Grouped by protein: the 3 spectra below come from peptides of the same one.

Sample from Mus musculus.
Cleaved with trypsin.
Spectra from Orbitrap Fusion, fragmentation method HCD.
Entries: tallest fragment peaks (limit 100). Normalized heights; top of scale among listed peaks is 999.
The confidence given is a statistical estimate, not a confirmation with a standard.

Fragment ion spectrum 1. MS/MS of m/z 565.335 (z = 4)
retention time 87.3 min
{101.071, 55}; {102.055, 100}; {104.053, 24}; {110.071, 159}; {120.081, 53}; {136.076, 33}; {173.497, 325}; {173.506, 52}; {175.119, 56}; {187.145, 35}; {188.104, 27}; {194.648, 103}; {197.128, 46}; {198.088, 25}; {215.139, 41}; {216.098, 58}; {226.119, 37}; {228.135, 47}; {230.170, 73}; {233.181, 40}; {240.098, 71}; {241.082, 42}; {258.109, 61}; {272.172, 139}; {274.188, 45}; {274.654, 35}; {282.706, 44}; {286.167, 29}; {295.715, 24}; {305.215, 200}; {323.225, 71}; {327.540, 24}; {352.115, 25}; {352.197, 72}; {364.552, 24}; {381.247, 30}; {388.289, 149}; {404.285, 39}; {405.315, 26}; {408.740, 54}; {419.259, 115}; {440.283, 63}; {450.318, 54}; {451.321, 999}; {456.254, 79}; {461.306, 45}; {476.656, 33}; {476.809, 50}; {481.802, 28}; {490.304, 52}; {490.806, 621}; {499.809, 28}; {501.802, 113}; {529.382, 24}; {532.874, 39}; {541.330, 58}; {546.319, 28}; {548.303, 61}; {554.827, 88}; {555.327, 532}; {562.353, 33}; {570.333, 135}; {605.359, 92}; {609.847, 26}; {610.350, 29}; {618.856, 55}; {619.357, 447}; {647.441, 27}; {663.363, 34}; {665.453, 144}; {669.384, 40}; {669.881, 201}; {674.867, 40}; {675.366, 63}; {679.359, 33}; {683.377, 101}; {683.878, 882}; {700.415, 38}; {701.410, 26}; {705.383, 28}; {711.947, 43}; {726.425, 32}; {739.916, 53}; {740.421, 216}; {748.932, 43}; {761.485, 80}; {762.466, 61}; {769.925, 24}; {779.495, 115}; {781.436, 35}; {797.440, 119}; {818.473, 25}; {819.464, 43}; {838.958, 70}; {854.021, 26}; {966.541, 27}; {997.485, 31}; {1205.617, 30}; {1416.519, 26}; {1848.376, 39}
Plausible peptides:
1) [+304.2071]-NEK[+304.2071]EQELNTLK[+304.2071]: 0.99
Fragment annotation: imm Q 101.071, imm E 102.055, internal-TL-CO 187.145, internal-NT-CO 188.104, internal-TL-H2O 197.128, internal-NT-H2O 198.088, internal-TL 215.139, internal-NT 216.098, internal-LN 228.135, internal-EQ-H2O 240.098, internal-EQ 258.109, y2 2+ 282.706, whole tag 305.215, y4-H2O 2+ 381.247, b1 419.259, y1 451.321, b3-H2O 2+ 481.802, b3 2+ 490.806, b4-H2O 2+ 546.319, b2 548.303, b4 2+ 555.327, internal-EK[+304.2071] 562.353, b5-H2O 2+ 610.350, b5 2+ 619.357, y3-H2O 647.441, y3 665.453, b6-H2O 2+ 674.867, b6-NH3 2+ 675.366, b6 2+ 683.878, b7 2+ 740.421, y4-H2O 761.485, y4-NH3 762.466, y4 779.495, b8 2+ 797.440, b9-H2O 2+ 838.958

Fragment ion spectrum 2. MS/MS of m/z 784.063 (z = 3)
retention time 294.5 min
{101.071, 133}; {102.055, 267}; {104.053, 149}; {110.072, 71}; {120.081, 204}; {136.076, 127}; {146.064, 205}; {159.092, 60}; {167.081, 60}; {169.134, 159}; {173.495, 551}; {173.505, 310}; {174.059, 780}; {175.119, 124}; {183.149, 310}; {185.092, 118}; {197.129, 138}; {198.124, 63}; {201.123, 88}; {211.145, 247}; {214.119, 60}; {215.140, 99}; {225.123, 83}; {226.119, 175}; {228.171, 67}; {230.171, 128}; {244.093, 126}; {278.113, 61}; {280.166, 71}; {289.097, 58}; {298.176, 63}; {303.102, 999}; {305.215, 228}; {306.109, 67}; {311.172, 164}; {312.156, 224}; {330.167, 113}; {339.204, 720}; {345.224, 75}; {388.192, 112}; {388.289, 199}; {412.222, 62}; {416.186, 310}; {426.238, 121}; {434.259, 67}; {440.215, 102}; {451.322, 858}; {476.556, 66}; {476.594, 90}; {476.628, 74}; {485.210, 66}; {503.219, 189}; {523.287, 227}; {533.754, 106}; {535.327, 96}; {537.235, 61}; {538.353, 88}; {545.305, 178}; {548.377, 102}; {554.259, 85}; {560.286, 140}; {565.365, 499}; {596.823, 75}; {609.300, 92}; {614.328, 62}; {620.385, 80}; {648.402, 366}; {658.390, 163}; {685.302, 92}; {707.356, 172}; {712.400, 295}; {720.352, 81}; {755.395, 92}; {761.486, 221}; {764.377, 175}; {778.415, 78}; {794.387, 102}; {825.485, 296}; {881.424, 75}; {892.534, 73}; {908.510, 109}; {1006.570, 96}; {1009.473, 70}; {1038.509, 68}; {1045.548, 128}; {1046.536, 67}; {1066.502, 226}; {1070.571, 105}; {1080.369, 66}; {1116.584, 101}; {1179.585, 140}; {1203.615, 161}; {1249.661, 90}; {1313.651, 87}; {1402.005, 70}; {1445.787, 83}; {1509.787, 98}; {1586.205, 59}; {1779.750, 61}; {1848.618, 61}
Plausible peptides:
1) [+42.0106]-MELSPLQPVNENMLM[+15.9949]NK[+304.2071]: 0.99
Fragment annotation: imm Q 101.071, imm E 102.055, imm M 104.053, a1 146.064, b1 174.059, internal-LSP-H2O 280.166, internal-LSP 298.176, b2 303.102, whole tag 305.215, internal-PVN 311.172, internal-ELS-H2O 312.156, internal-ELS 330.167, internal-PLQ 339.204, a3 388.192, b3 416.186, internal-SPLQ 426.238, internal-PVNE 440.215, y1 451.322, b4-H2O 485.210, b4 503.219, internal-PLQPV 535.327, internal-PVNEN 554.259, y2 565.365, y3-CH4SO 648.402, internal-PVNENM 685.302, y3 712.400, y10 2+ 755.395, y4-CH4SO 761.486, y4 825.485, y6-CH4SO 1006.570, y6 1070.571, y8-CH4SO 1249.661, y8 1313.651, y10-CH4SO 1445.787, y10 1509.787

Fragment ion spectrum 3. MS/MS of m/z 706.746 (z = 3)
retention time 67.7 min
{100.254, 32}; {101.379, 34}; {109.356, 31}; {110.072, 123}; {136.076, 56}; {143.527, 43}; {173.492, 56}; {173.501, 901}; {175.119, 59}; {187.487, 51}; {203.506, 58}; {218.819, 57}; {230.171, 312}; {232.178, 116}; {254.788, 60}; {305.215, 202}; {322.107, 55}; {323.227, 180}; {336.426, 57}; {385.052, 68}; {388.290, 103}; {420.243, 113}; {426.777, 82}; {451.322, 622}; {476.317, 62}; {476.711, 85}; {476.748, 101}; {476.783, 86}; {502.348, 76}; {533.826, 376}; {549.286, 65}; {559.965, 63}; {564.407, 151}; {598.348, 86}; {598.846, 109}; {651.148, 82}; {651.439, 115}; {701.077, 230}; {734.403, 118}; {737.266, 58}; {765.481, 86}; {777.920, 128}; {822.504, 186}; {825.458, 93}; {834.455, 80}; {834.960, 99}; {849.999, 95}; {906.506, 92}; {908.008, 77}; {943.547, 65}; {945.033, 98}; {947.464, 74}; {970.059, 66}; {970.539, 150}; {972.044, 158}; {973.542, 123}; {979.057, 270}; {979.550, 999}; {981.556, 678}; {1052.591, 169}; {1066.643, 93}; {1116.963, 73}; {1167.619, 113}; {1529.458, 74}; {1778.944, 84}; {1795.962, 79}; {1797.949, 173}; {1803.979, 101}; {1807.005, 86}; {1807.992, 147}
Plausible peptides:
1) [+304.2071]-DK[+304.2071]VDETGNSLK[+304.2071]: 0.99
Fragment annotation: whole tag 305.215, b1 420.243, b2 2+ 426.777, y1 451.322, b3 2+ 476.317, b4 2+ 533.826, y2 564.407, b5 2+ 598.348, b5 2+ M+1 598.846, y3 651.439, prec-NH3 3+ 701.077, b8 2+ 734.403, y4 765.481, b9 2+ 777.920, y5 822.504, b10-H2O 2+ 825.458, b10 2+ 834.455, b10 2+ M+1 834.960, y10 2+ 849.999, y7 1052.591, b4 1066.643, y8 1167.619

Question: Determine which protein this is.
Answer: DNA topoisomerase 2-alpha (Top2a, Q01320).